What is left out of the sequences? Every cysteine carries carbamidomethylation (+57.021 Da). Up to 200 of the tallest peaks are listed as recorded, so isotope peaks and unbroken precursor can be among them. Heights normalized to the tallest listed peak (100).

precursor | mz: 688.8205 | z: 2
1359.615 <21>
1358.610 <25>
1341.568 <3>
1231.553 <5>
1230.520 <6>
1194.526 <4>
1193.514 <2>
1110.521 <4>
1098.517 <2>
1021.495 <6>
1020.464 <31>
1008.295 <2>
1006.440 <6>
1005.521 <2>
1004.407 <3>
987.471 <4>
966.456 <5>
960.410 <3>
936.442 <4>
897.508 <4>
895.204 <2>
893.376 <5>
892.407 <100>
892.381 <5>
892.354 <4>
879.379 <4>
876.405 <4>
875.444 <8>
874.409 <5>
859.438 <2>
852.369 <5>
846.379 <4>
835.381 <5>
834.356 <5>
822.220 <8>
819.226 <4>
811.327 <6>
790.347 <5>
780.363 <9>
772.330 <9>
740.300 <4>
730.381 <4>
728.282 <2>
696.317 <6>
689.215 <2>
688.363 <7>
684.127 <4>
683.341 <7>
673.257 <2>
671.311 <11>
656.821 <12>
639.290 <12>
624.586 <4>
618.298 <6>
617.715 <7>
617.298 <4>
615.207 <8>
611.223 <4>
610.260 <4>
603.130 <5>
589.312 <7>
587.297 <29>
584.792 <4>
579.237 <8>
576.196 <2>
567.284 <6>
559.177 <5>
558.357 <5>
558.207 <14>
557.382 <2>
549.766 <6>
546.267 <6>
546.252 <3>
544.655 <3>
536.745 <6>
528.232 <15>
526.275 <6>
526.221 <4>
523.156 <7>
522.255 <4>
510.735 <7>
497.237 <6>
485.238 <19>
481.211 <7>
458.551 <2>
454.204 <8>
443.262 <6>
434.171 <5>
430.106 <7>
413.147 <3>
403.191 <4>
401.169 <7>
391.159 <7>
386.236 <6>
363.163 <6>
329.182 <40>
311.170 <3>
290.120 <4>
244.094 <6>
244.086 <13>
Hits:
#1 AGDIQGM[Oxidation]TPDDIK (99%)
Modified residues: oxidation on M7
Calculated mass: 1375.6289 Da
Error: -1.8 ppm
Intensity explained: 34%
Cleavages seen: 6 of 12
Protein match: Ribonucleoside-diphosphate reductase subunit beta (CCNA_00261, A0A0H3C4U9)
Termini: one end was not made by the enzyme
Matched peaks: 244.094 b3, 434.171 int(QGM[Oxidation]T), 485.238 b5, 510.735 y9^2, 567.284 y10^2, 587.297 y5, 656.821 precursor-64^2, 671.311 y6-17, 772.330 b8-18, 790.347 b8, 835.381 y7, 874.409 y8-18, 892.407 y8, 1020.464 y9, 1230.520 b12, 1231.553 y11-17

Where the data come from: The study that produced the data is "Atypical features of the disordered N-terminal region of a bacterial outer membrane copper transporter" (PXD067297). Sample organism: Caulobacter vibrioides NA1000. The sample: strain: NA1000; medium: PYE. The protein sample was treated with trypsin for digestion. Acquired on timsTOF Pro.